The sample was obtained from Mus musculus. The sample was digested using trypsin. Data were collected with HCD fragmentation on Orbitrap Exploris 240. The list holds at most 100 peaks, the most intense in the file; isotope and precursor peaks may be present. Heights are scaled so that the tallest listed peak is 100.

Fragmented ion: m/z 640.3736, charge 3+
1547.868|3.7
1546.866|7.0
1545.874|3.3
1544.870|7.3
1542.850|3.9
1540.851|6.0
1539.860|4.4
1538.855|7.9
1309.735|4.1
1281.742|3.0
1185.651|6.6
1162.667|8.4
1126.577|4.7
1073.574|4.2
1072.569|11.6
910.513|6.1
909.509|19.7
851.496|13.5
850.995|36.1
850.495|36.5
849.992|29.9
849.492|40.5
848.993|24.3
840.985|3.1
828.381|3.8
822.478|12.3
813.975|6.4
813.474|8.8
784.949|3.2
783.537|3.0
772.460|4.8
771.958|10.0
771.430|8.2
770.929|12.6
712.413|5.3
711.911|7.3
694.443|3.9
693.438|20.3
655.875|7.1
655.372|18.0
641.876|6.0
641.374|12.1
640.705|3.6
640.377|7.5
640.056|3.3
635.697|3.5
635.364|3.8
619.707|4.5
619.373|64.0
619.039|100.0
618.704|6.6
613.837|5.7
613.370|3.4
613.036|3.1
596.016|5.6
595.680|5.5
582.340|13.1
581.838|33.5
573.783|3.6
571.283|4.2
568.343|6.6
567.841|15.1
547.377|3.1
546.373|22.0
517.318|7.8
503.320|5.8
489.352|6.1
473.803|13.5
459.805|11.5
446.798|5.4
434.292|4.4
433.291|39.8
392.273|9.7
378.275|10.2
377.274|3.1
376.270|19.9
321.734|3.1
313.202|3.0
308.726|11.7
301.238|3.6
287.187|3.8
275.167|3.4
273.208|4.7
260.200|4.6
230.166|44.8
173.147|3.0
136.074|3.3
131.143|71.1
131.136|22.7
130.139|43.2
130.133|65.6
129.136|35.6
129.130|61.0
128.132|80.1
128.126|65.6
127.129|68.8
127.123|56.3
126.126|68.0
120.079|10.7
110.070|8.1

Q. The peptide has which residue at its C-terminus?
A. K = lysine.

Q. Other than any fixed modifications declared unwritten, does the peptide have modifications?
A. Yes, the following: a TMT 6/10/11-plex tag on the N-terminus, oxidation on M1, a TMT 6/10/11-plex tag on K2 and a TMT 6/10/11-plex tag on K10.

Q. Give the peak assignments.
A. immonium F 120.079, tag reporter 126.126, tag reporter 127.123, tag reporter 127.129, tag reporter 128.126, tag reporter 128.132, tag reporter 129.130, tag reporter 129.136, tag reporter 130.133, tag reporter 130.139, tag reporter 131.136, tag reporter 131.143, immonium Y 136.074, whole tag 230.166, y1 376.270, y1 13C 377.274, y2 433.291, y2 13C 434.292, y3 546.373, y3 13C 547.377, b6²⁺ 613.837, precursor-CH4SO³⁺ 619.039, precursor-CH4SO³⁺ 13C 619.373, precursor-CH4SO³⁺ 13C2 619.707, y4 693.438, y4 13C 694.443, y9²⁺ 771.958, y9²⁺ 13C 772.460, b3-CH4SO 783.537, y5 822.478, y6 909.509, y6 13C 910.513, y7 1072.569, y7 13C 1073.574, b6-CH4SO 1162.667, y8 1185.651, b7-CH4SO 1309.735

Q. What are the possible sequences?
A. [TMT6plex]-M[Oxidation]K[TMT6plex]LYSEFLGK[TMT6plex] (secure, 99%)

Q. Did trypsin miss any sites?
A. The count is 1, after K2.

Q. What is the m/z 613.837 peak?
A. At m/z 613.837: b6²⁺, corresponding to the first 6 residues (MKLYSE), charge 2+.

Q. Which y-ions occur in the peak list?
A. y1, y2, y3, y4, y5, y6, y7, y8 and y9.